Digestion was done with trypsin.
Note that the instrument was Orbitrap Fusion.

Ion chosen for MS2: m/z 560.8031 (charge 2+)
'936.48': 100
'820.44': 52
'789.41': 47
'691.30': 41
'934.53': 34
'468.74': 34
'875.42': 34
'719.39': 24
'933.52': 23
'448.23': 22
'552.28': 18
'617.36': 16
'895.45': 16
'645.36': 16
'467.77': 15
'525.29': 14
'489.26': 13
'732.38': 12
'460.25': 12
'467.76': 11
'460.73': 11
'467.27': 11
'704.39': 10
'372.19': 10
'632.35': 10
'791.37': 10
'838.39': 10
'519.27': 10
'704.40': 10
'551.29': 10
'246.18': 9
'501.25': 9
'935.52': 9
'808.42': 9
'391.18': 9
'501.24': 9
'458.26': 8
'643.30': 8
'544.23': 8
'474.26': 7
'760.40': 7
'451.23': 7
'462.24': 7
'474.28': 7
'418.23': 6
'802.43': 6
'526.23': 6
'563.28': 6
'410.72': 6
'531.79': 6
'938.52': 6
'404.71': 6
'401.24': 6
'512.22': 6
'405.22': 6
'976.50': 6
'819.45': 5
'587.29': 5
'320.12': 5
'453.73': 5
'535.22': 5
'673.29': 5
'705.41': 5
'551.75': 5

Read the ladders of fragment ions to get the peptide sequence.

Precursor m/z 560.8031, charge 2+, neutral mass 1119.592 Da.

The y-ion series, read from the C-terminus, with a start of 19.018 (water plus a proton):
y2 246.18: +227.16 = tentatively K + V, order unknown
y4 418.23: +172.05 = tentatively D + G, order unknown
y5 489.26: +71.03 = A
y6 617.36: +128.10 = K
y7 732.38: +115.02 = D
y8 789.41: +57.03 = G
y9 936.48: +147.07 = F
Subtracting the last y ion from MH+: 184.12 = tentatively A + L/I, order unknown

b ions: N-terminus first, starting mass one proton (1.007):
b 760.40: +759.39 = an unresolved gap
b 875.42: +115.02 = D
Whole peptide (MH+, less water) minus the last b ion: 227.17 = tentatively K + V, order unknown

Joining the ladders at b 760.40 and y 418.23: 57.02 = G

These steps get as far as (184.12 Da)FGDKAGD(227.16 Da), leaving the gaps open.

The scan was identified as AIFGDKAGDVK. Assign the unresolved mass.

184.12 Da is AI, whose residues add up to 184.121.
227.16 Da is VK, whose residues add up to 227.163.
Calculated mass 1119.592 Da; observed 1119.592 Da.

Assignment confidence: 99%
Matched peaks:
y(9)	936.48
y(8)	789.41
y(9)(2+)	468.74
b(9)	875.42
y(6)	617.36
y(10)(2+)	525.29
y(5)	489.26
y(7)	732.38
b(8)-NH3(2+)	372.19
y(2)	246.18
b(8)	760.40
y(4)	418.23
internal FGD	320.12